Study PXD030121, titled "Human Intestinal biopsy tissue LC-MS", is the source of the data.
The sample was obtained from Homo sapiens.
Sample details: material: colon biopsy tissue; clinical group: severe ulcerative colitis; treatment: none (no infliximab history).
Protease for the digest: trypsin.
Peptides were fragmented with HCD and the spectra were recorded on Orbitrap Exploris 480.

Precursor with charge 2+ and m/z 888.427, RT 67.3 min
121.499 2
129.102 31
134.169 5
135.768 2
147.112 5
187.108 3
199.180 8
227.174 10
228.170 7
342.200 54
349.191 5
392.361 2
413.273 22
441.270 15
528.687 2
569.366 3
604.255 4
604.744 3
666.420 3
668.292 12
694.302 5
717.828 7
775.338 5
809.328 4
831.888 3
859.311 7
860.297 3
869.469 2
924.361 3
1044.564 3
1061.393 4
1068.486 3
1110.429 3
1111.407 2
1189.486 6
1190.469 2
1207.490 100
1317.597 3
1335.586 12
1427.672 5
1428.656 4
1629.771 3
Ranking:
1. LLDVKPWDDETDMAK: 99%
Mods: none
Chemical formula: C78H122N18O27S
Theoretical neutral mass: 1774.8448 Da
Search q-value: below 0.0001
Protein match: Elongation factor 1-beta (EEF1B2, P24534)
Location: 143-157
Protein's organism: Homo sapiens
Neutral mass: 1774.839 Da
Specificity: one end was not made by the enzyme
Annotation:
m/z 147.112: y1+
m/z 349.191: y3+
m/z 694.302: y6+
m/z 809.328: y7+
m/z 924.361: y8+
m/z 1110.429: y9+
m/z 1207.490: y10+
m/z 604.255: y10++
m/z 1335.586: y11+
m/z 668.292: y11++
m/z 717.828: y12++
m/z 775.338: y13++
m/z 831.888: y14++
m/z 227.174: b2+
m/z 342.200: b3+
m/z 441.270: b4+
m/z 569.366: b5+
m/z 666.420: b6+
m/z 1427.672: b12+
m/z 1629.771: b14+
m/z 129.102: y1-H2O+
m/z 1189.486: y10-H2O+
m/z 1190.469: y10-NH3+
m/z 1317.597: y11-H2O+
m/z 199.180: a2+
m/z 413.273: a4+
m/z 228.170: int VK